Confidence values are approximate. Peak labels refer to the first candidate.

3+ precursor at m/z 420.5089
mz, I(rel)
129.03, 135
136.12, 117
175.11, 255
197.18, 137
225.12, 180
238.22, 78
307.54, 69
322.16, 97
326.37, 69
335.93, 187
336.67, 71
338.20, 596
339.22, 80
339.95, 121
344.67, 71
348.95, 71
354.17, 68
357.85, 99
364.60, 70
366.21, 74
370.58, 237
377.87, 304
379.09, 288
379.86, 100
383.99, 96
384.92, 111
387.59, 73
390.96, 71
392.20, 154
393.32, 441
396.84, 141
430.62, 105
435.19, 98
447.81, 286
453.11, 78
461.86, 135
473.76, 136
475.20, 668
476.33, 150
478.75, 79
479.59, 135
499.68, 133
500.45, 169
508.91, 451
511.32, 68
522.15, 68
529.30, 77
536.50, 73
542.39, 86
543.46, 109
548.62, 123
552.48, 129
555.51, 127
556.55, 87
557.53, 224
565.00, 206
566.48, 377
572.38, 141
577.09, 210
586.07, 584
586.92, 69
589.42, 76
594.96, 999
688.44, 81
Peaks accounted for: b(2)+ at 129.03, immonium Y at 136.12, y(1)+ at 175.11, y(3)++ at 238.22, y(2)+ at 338.20, y(8)+++ at 377.87, b(7)++ at 393.32, y(6)++ at 435.19, b(8)++ at 461.86, y(3)+ at 475.20, y(3)+ M+1 at 476.33, y(7)++ at 508.91, b(9)++ at 543.46, y(8)++ at 566.48, y(4)+ at 589.42, y(9)++ at 594.96
Proposed sequence: AGDFLENHYR + a calcium ion in place of two protons (+37.947 Da) (site open)
Confidence in the match: probable, 90%

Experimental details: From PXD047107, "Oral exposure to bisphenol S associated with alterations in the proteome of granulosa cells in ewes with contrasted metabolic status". The sample comes from Ovis aries. The sample: strain: Ile-de-France; material: granulosa cells from preovulatory follicles; fraction: gel band 1. Digest: trypsin. Mass spectrometer used: LTQ Orbitrap Velos. Fragment m/z values are accurate only to about 0.5.